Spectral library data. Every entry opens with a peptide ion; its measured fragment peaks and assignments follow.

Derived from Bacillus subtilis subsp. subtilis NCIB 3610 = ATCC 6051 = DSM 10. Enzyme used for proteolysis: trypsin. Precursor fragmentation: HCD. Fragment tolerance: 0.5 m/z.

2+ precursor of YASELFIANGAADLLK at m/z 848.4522
207.1;4101 (a_2)
217.2;4250 (b_2-18)
233.2;2307
235.1;5175 (b_2)
243.1;2805 (y_2-17)
249.2;1525
260.2;1885 (y_2)
261.2;2058
270.1;1384
288.2;2204
304.1;2195 (b_3-18)
312.2;2458
322.2;2558 (b_3)
330.1;4475
373.2;2683 (y_3)
390.2;1763
401.2;2531 (y_8^2)
427.2;1346
433.1;3545 (b_4-18)
451.2;2678 (b_4)
477.1;1512
488.2;2778 (y_4)
519.2;1322
530.1;1622
536.3;3344 (a_5)
546.2;1626 (b_5-18)
559.2;1979 (y_5)
564.2;1715 (b_5)
596.2;1367
613.1;1470
687.2;3657 (y_7)
688.3;1568 (y_7+i)
693.2;1566 (b_6-18)
801.4;4597 (y_8)
872.4;9999 (y_9)
873.5;3017 (y_9+i)
985.6;8217 (y_10)
986.7;2881 (y_10+i)
1132.6;8539 (y_11)
1133.7;4409 (y_11+i)
Probability correct: 99%

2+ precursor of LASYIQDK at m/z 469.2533
209.1;1876
223.1;2579
226.1;1976
227.1;2337
242.1;1941
243.2;1164
244.2;4904 (a_3)
245.2;1483
251.1;3444
260.9;2625
262.1;2330 (y_2)
272.2;1539 (b_3)
304.2;971
310.2;1080
323.2;997
340.1;1189
357.1;1303
364.2;1847
372.2;2719 (y_3-18)
373.2;3074 (y_3-17)
381.0;1638
390.2;3953 (y_3)
391.2;998 (y_3+i)
405.2;1152
407.1;955
435.1;1369 (b_4)
438.3;1567
439.1;1234
441.1;1411
452.0;2054
460.3;1216 (parent-18^2)
503.3;4391 (y_4)
551.2;1129
666.2;2190 (y_5)
753.3;9999 (y_6)
754.4;2203 (y_6+i)
767.6;3073
806.3;1239
824.3;4971 (y_7)
825.4;1138 (y_7+i)
Probability correct: 99%

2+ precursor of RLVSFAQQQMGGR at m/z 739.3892
211.1;519
215.1;369 (y_2-17)
225.2;2007
240.1;328
242.2;330 (a_2)
253.2;1062 (b_2-17)
257.1;448
272.1;881 (y_3-17)
289.1;449 (y_3)
310.1;401
337.8;333
352.3;345 (b_3-17)
369.2;476 (b_3)
403.1;656 (y_4-17)
420.2;436 (y_4)
421.3;329
439.2;330 (b_4-17)
456.2;376 (b_4)
529.9;359
531.0;446
586.3;445 (b_5-17)
603.2;670 (b_5)
674.3;826 (b_6)
676.3;354 (y_6)
722.1;995
724.4;341
731.0;9999
774.4;338 (a_7)
802.4;1084 (b_7)
875.3;671 (y_8)
876.4;356 (y_8+i)
902.4;485
930.4;565 (b_8)
1022.4;394 (y_9)
1030.5;385 (a_9)
1058.6;737 (b_9)
1109.5;1150 (y_10)
1110.6;443 (y_10+i)
1161.6;337 (a_10)
1189.6;339 (b_10)
Probability correct: 99%